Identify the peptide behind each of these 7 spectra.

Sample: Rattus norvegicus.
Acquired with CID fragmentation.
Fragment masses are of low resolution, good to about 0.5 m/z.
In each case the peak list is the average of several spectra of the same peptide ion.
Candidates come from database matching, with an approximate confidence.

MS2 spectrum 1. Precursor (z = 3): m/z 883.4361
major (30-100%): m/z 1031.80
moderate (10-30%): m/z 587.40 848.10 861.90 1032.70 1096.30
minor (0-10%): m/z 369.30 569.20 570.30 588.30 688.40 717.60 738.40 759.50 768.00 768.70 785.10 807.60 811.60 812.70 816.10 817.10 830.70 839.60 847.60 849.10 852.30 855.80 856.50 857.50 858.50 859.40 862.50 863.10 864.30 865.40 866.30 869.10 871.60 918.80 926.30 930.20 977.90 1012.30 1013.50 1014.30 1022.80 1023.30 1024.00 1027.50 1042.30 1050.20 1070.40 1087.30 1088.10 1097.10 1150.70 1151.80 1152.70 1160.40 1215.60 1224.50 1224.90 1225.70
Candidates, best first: {"AEEQEPELTSTPNFVVEVTKTDGK": "90%"}
Ion assignments: 717.60 = y13(2+), 811.60 = y15(2+), 861.90 = y16(2+), 1031.80 = y19(2+), 1096.30 = y20(2+), 1224.90 = y22(2+), 587.40 = b5, 926.30 = b8, 859.40 = y8-H2O, 588.30 = b5 isotope

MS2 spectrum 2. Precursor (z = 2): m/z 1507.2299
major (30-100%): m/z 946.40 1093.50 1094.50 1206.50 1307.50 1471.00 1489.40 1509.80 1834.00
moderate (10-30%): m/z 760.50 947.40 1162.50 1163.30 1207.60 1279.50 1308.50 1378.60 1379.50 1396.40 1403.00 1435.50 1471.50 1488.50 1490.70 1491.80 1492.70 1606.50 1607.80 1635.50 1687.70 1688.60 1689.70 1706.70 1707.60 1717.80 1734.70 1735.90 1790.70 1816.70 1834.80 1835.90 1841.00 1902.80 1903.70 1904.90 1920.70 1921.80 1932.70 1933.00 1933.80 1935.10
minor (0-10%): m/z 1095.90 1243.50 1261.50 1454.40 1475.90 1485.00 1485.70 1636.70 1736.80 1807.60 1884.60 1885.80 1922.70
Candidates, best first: {"AEEITSDATYVVQDLATLFGELQNEEK": "90%"}
Ion assignments: 760.50 = y6, 946.40 = y8, 1093.50 = y9, 1206.50 = y10, 1307.50 = y11, 1378.60 = y12, 1491.80 = y13, 1606.50 = y14, 1734.70 = y15, 1834.00 = y16, 1933.00 = y17, 1279.50 = b12, 1635.50 = b15, 1706.70 = b16, 1807.60 = b17, 1920.70 = b18, 1717.80 = y15-NH3, 1162.50 = b11-H2O, 1261.50 = b12-H2O, 1689.70 = b16-NH3, 1790.70 = b17-NH3, 1902.80 = b18-H2O, 947.40 = y8 isotope, 1094.50 = y9 isotope, 1163.30 = b11-H2O isotope, 1207.60 = y10 isotope, 1308.50 = y11 isotope, 1379.50 = y12 isotope, 1636.70 = b15 isotope, 1707.60 = b16 isotope, 1834.80 = y16 isotope, 1903.70 = b18-H2O isotope, 1933.80 = y17 isotope

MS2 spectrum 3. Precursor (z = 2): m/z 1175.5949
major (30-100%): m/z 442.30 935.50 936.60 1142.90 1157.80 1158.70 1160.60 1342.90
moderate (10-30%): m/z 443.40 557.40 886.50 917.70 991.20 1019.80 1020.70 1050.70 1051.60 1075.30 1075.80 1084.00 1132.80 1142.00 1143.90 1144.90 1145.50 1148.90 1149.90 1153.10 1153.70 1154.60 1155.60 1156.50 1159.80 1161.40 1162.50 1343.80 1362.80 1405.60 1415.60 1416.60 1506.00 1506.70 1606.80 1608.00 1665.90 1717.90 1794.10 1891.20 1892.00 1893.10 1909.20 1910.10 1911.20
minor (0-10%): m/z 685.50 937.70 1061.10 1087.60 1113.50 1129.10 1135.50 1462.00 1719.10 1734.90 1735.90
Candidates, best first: {"AIQGFVQTYYEDHLKDLGPR": "99%"}
Ion assignments: 442.30 = y4, 557.40 = y5, 685.50 = y6, 935.50 = y8, 1050.70 = y9, 1342.90 = y11, 1506.00 = y12, 1606.80 = y13, 1734.90 = y14, 991.20 = y16(2+), 1019.80 = y17(2+), 1415.60 = b12, 1665.90 = b14, 1794.10 = b15, 1909.20 = b16, 1717.90 = y14-NH3, 1153.70 = b10-H2O, 1154.60 = b10-NH3, 917.70 = y15(2+) or y8-H2O, 443.40 = y4 isotope, 936.60 = y8 isotope, 1051.60 = y9 isotope, 1155.60 = b10-NH3 isotope, 1343.80 = y11 isotope, 1608.00 = y13 isotope, 1719.10 = y14-NH3 isotope, 1735.90 = y14 isotope, 1910.10 = b16 isotope

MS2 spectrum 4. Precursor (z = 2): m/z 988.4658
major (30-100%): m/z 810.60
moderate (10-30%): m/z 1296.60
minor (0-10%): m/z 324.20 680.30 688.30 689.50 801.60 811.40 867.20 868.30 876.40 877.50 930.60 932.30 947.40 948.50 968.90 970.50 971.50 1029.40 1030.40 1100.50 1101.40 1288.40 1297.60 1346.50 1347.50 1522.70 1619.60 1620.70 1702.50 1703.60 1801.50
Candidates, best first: {"DQLPPEPVAPEDSPDDVR": "99%"}
Ion assignments: 688.30 = y6, 932.30 = y8, 1029.40 = y9, 1100.50 = y10, 1296.60 = y12, 1522.70 = y14, 1619.60 = y15, 810.60 = y15(2+), 867.20 = y16(2+), 680.30 = b6, 876.40 = b8, 947.40 = b9, 877.50 = b8 isotope, 948.50 = b9 isotope, 1030.40 = y9 isotope, 1101.40 = y10 isotope, 1297.60 = y12 isotope, 1620.70 = y15 isotope

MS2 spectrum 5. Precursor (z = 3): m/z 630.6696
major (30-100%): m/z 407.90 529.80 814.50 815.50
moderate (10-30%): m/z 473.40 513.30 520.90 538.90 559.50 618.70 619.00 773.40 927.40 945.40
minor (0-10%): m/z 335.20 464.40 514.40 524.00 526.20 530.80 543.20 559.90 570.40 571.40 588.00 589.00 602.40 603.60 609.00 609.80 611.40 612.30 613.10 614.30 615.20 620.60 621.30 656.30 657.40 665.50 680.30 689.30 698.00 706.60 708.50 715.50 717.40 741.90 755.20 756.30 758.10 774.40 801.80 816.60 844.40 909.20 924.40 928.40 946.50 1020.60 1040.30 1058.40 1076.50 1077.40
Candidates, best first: {"EFVGQLVATMPFGPGALR": "99%"}
Ion assignments: 513.30 = y5, 570.40 = y6, 717.40 = y7, 814.50 = y8, 407.90 = y8(2+), 524.00 = y10(2+), 559.50 = y11(2+), 609.00 = y12(2+), 665.50 = y13(2+), 773.40 = b7, 844.40 = b8, 1076.50 = b10, 538.90 = b10(2+), 543.20 = b5-H2O, 927.40 = b9-H2O, 529.80 = b10-H2O(2+), 473.40 = y9(2+) or b9(2+), 945.40 = y9 or b9, 514.40 = y5 isotope, 571.40 = y6 isotope, 774.40 = b7 isotope, 815.50 = y8 isotope, 928.40 = b9-H2O isotope, 1077.40 = b10 isotope

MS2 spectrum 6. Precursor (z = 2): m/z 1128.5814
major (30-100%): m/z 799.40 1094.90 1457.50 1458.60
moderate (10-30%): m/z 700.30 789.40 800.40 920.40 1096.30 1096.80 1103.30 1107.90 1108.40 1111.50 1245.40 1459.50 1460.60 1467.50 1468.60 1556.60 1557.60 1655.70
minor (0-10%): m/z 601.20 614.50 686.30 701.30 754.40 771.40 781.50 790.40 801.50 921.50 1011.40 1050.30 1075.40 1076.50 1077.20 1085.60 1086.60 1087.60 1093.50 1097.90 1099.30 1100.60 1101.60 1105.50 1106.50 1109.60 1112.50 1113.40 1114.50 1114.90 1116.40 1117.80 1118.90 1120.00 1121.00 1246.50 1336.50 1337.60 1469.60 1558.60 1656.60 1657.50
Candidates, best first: {"AFLVGIVVPDPEVMPC(cam)WAQK": "90%"}
Ion assignments: 789.40 = y6, 920.40 = y7, 1245.40 = y10, 1457.50 = y12, 1556.60 = y13, 1655.70 = y14, 601.20 = b6, 700.30 = b7, 799.40 = b8, 1011.40 = b10, 1108.40 = b11, 1336.50 = b13, 781.50 = b8-H2O, 771.40 = a8, 701.30 = b7 isotope, 790.40 = y6 isotope, 800.40 = b8 isotope, 921.50 = y7 isotope, 1109.60 = b11 isotope, 1246.50 = y10 isotope, 1337.60 = b13 isotope, 1458.60 = y12 isotope, 1557.60 = y13 isotope, 1656.60 = y14 isotope

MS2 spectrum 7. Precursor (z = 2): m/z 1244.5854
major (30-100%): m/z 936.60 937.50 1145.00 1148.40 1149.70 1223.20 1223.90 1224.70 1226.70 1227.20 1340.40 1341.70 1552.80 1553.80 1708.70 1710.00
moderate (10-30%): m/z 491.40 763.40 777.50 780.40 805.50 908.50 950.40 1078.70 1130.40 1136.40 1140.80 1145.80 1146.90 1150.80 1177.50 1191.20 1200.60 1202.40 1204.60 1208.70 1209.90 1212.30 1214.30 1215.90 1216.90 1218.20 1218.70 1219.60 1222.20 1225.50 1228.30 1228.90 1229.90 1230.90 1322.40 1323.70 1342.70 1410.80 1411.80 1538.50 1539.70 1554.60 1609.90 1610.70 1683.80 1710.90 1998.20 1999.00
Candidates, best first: {"AETFRSLMPDVYQAVC(cam)EGTWK": "99%"}
Ion assignments: 780.40 = y6, 950.40 = y8, 1340.40 = y11, 1552.80 = y13, 1683.80 = y14, 1145.00 = y19(2+), 936.60 = b8, 1148.40 = b10, 1410.80 = b12, 1538.50 = b13, 1708.70 = b15, 1130.40 = b10-H2O, 805.50 = b7 or b14(2+), 937.50 = b8 isotope, 1411.80 = b12 isotope, 1539.70 = b13 isotope, 1553.80 = y13 isotope